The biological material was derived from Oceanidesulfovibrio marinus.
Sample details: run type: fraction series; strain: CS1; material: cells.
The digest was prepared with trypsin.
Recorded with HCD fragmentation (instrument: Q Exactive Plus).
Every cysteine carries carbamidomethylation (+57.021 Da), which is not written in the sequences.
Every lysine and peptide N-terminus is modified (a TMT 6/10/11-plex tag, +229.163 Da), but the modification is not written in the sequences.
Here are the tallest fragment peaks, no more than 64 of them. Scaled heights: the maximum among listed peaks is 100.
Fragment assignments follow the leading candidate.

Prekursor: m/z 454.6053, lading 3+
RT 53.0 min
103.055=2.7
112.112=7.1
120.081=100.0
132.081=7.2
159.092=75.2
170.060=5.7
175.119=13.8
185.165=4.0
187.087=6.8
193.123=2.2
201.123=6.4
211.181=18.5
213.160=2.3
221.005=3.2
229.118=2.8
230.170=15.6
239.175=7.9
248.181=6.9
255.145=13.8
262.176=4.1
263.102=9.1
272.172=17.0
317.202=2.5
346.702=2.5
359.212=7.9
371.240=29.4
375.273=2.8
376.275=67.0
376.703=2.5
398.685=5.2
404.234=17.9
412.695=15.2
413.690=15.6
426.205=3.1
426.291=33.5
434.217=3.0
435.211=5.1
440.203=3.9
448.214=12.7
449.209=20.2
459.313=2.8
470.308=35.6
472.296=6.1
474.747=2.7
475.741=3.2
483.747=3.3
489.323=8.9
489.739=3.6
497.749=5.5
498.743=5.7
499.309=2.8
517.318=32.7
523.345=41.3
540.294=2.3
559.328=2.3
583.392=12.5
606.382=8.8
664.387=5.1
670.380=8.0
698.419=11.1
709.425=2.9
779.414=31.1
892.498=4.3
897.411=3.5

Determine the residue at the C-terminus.
Arginine (R)

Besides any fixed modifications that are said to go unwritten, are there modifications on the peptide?
Negative.

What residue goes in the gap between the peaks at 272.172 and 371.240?
The separation is 99.068, consistent with valine (V) at residue mass 99.068.

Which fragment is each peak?
175.119,y_1 +R
272.172,y_2 +P
371.240,y_3 +V
470.308,y_4 +V
583.392,y_5 +L
698.419,y_6 +D
317.202,b_1 +S
404.234,b_2 +S
517.318,b_3 +I
664.387,b_4 +F
779.414,b_5 +D
892.498,b_6 +L
255.145,y_2-NH3
499.309,b_3-H2O
489.323,a_3
185.165,internal LV-CO
201.123,internal SI
213.160,internal LV
229.118,internal DL
263.102,internal FD
120.081,imm(F)
230.170,tag ion

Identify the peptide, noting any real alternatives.
SSIFDLVVPR
Match confidence: near certain
Not ruled out: -

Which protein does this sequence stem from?
Molybdopterin molybdenumtransferase (E8L03_11875, A0ABX6NIR8), residues 294 to 303; it is shared, with other genes numbering 1.

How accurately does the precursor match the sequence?
Expected m/z 454.6045; deviation +1.7 ppm.